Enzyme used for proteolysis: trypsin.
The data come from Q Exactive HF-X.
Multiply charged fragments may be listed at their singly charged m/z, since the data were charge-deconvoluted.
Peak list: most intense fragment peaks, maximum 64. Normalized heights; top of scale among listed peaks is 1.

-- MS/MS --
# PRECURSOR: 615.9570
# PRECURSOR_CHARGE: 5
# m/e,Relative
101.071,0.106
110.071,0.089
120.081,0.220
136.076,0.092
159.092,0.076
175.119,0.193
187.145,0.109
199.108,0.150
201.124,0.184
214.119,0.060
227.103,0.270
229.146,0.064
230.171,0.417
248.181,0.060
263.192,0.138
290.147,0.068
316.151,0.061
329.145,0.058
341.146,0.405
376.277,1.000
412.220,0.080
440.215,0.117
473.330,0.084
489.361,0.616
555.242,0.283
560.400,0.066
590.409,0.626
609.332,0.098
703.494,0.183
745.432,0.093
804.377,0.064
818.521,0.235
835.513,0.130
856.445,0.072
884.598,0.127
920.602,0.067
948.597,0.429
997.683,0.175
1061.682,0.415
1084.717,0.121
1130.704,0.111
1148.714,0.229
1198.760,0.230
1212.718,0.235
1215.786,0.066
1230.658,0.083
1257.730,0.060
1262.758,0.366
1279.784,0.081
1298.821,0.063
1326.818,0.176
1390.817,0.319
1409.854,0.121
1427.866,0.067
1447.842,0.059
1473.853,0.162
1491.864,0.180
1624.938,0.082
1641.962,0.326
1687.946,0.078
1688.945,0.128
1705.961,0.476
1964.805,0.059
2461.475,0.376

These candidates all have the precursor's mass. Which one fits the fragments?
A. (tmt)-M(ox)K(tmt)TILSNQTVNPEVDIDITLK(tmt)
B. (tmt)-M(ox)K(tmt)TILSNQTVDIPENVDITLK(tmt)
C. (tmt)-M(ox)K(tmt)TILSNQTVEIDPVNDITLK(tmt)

(B)
Compare the matched b and y ions: 12 for A, 14 for B and 12 for C.

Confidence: confident
Fragment ions:
376.277: y1
590.409: y3
489.361: y2
1705.961: b11
948.597: b4
230.171: whole tag
1061.682: b5
341.146: PEN internal
1262.758: b7
1641.962: b11-CH4SO
1390.817: b8
555.242: PENVD internal
227.103: PE internal
818.521: y5
1198.760: b7-CH4SO
1148.714: b6
201.124: LS internal
703.494: y4
1491.864: b9
1326.818: b8-CH4SO
997.683: b5-CH4SO
1473.853: b9-H2O
199.108: PE-CO internal
835.513: b3
1688.945: b11-NH3
884.598: b4-CH4SO
1084.717: b6-CH4SO
440.215: PENV internal
1130.704: b6-H2O
101.071: immonium Q
1687.946: b11-H2O
920.602: a4
1427.866: b9-CH4SO
316.151: TVD internal
1257.730: y9
214.119: NV internal
329.145: NVD internal